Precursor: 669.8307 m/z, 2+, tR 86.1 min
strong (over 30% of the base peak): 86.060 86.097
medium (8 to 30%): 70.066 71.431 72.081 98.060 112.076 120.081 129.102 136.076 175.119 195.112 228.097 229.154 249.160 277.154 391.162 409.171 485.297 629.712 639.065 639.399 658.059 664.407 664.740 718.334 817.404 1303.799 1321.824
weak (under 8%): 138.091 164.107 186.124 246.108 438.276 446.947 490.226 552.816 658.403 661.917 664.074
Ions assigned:
ion	m/z
y1	175.119
y4	490.226
y6	718.334
y7	817.404
b2	246.108
b3	409.171
b2-H2O	228.097
b3-H2O	391.162
immonium V	72.081
immonium L/I	86.097
immonium Y	136.076
ID: [+43.0058]-TTYLVLDEADR
Assignment confidence: 85%
Calculated monoisotopic mass: 1337.6463 Da
Intensity explained: 31%
Protein: Probable ATP-dependent RNA helicase DDX5 (DDX5, P17844)
Protein positions: 242-252
Observed mass: 1337.647 Da
Residues whose order the peaks leave open: T1-T2, L6-D7, E8-D10

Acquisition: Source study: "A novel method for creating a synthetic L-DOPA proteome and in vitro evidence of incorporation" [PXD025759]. Taxonomy: Homo sapiens. Sample conditions: strain: SH-SY5Y; material: cell lysate tryptic digest (pooled, untreated cells); treatment: tyrosinase conversion; dose: tyrosinase:peptide 10:1. Digestion of the proteins employed trypsin. The data come from Q Exactive.